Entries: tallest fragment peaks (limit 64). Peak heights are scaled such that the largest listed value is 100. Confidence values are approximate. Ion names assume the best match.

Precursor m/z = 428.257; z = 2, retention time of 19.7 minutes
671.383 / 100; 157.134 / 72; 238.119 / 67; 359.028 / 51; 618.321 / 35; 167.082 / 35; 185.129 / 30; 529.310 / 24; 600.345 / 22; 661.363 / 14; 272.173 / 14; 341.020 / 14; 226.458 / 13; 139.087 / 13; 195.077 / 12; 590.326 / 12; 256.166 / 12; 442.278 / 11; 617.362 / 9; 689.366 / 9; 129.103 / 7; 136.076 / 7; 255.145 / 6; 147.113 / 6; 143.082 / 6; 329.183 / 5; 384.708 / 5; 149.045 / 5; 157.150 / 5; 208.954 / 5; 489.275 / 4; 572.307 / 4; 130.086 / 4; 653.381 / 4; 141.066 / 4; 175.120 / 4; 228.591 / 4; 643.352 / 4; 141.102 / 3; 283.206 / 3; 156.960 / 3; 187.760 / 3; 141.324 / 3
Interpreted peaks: 175.12 is y1, 272.17 is y2, 442.28 is y4, 529.31 is y5, 600.35 is y6, 671.38 is y7, 185.13 is b2, 256.17 is b3, 255.15 is y2-NH3, 653.38 is y7-H2O, 157.13 is a2, 143.08 is int AA, 329.18 is int ASGI
Peptide call: AIAASGIPR - 99%
Modified residues: none; Molecular formula: C37H66N12O11; Theoretical neutral mass: 854.4974 Da; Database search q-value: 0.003; Precursor neutral mass: 854.499 Da; Residues the ladder does not order: A1-I2, G6-I7

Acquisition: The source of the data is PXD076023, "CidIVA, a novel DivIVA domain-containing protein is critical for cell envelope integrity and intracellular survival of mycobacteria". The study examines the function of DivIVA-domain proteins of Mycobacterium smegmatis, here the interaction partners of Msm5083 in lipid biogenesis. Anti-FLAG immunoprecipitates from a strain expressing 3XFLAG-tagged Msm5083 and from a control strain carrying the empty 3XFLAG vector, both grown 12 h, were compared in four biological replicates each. Sample conditions: organism: Mycobacterium smegmatis; material: cell lysate immunoprecipitate; treatment: anti-FLAG pull-down; time: 12 h growth. Digest: trypsin. Tandem mass spectra were obtained on orbitrap by means of HCD fragmentation.